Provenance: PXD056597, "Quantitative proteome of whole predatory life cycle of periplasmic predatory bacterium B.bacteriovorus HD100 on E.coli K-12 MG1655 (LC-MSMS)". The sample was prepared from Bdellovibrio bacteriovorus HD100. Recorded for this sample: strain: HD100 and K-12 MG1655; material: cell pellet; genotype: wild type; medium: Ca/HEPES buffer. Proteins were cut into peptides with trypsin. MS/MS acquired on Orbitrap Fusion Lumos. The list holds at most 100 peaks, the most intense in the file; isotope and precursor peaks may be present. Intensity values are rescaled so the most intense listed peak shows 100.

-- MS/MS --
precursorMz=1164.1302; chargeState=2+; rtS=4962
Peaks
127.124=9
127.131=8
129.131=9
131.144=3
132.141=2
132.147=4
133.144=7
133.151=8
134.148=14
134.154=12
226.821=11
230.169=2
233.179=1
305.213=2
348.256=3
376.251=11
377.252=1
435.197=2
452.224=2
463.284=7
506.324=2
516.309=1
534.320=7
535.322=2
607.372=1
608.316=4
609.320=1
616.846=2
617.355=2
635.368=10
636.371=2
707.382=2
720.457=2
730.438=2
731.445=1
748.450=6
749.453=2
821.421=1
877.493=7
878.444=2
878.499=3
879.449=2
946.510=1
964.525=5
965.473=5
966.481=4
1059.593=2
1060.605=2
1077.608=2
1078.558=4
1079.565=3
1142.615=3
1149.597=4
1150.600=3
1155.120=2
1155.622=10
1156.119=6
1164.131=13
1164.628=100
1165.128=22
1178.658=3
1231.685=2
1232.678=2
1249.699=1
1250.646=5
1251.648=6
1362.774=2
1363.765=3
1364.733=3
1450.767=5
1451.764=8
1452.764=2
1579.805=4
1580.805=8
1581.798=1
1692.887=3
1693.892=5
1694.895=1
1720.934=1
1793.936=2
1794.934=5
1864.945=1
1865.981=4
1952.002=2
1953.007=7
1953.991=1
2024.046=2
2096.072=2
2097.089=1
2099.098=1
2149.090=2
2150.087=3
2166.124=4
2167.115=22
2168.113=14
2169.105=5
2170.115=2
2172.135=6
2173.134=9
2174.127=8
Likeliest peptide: (tmtpro)-ASATIESLTALSGNVGVNYR
Match confidence: 99%
Competing matches: nothing close
PTMs: a TMTpro tag on the N-terminus | Mass error: +0.2 ppm | Explained intensity: 52% | Backbone bonds with an ion: 16 of 19 | Protein: Uncharacterized protein (Bd2005, Q6MLK3) | Organism: Bdellovibrio bacteriovorus | Observed mass: 2326.246 Da
Fragment annotation:
m/z 452.224: y3
m/z 608.316: y5
m/z 707.382: y6
m/z 821.421: y7
m/z 878.444: y8
m/z 965.473: y9
m/z 1078.558: y10
m/z 1149.597: y11
m/z 1250.646: y12
m/z 1450.767: y14
m/z 1579.805: y15
m/z 1692.887: y16
m/z 1793.936: y17
m/z 1952.002: y19
m/z 376.251: b1
m/z 463.284: b2
m/z 534.320: b3
m/z 635.368: b4
m/z 748.450: b5
m/z 877.493: b6
m/z 964.525: b7
m/z 1077.608: b8
m/z 1178.658: b9
m/z 1249.699: b10
m/z 1362.774: b11
m/z 435.197: y3-NH3
m/z 516.309: b3-H2O
m/z 617.355: b4-H2O
m/z 730.438: b5-H2O
m/z 946.510: b7-H2O
m/z 1059.593: b8-H2O
m/z 1231.685: b10-H2O
m/z 348.256: a1
m/z 506.324: a3
m/z 607.372: a4
m/z 720.457: a5
m/z 1155.120: parent-H2O++
m/z 1155.622: parent-NH3++
m/z 1164.131: parent++
m/z 305.213: tag ion
m/z 127.124: reporter ion
m/z 127.131: reporter ion
m/z 129.131: reporter ion
m/z 131.144: reporter ion
m/z 132.141: reporter ion
m/z 132.147: reporter ion
m/z 133.144: reporter ion
m/z 133.151: reporter ion
m/z 134.148: reporter ion
m/z 134.154: reporter ion
m/z 377.252: b1 iso1
m/z 535.322: b3 iso1
m/z 609.320: y5 iso1
m/z 636.371: b4 iso1
m/z 731.445: b5-H2O iso1
m/z 749.453: b5 iso1
m/z 878.499: b6 iso1
m/z 879.449: y8 iso1
m/z 966.481: y9 iso1
m/z 1060.605: b8-H2O iso1
m/z 1079.565: y10 iso1
m/z 1150.600: y11 iso1
m/z 1156.119: parent-NH3++ iso1
m/z 1251.648: y12 iso1
m/z 1451.764: y14 iso1
m/z 1452.764: y14 iso2
m/z 1693.892: y16 iso1
m/z 1694.895: y16 iso2